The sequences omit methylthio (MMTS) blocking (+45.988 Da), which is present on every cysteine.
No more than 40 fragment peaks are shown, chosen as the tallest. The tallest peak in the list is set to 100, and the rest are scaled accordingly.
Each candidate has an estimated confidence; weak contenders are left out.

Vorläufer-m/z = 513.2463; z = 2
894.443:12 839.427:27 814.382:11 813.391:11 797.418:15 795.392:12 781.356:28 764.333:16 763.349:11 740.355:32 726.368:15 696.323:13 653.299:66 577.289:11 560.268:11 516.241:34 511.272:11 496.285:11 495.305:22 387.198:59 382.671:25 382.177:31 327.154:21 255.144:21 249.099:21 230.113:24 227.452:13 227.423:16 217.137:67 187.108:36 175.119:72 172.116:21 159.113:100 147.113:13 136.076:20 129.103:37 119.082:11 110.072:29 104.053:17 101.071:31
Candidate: MLQHEPDR
Certainty: almost certain
Mods: none
Monoisotopic mass: 1024.4760 Da
Error: +2.0 ppm
Intensity explained: 49%
Bonds covered: 6 of 7
Protein match: Protein pelota homolog (PELO, Q9BRX2)
Location: 284-291
Species: Homo sapiens
Neutral mass: 1024.478 Da
Order not shown by the fragments: P6-D7
Annotated peaks:
imm(Q): 101.071
imm(M): 104.053
imm(H): 110.072
y1: 175.119
a2: 217.137
y5^2: 327.154
y6-H2O^2: 382.177
y6-NH3^2: 382.671
y3: 387.198
y4: 516.241
y5: 653.299
y6-H2O: 763.349
y6-NH3: 764.333
y6: 781.356
y7: 894.443

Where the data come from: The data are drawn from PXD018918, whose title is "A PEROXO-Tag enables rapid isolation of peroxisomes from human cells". The material is from Homo sapiens. Experimental condition: strain: HEK293T; material: whole-cell lysate; extract: none (whole-cell digest); pool: Control-PEROXO and HA-PEROXO cells combined, high pH fractionated. Protein cleavage by trypsin. Data were collected on Q Exactive HF-X.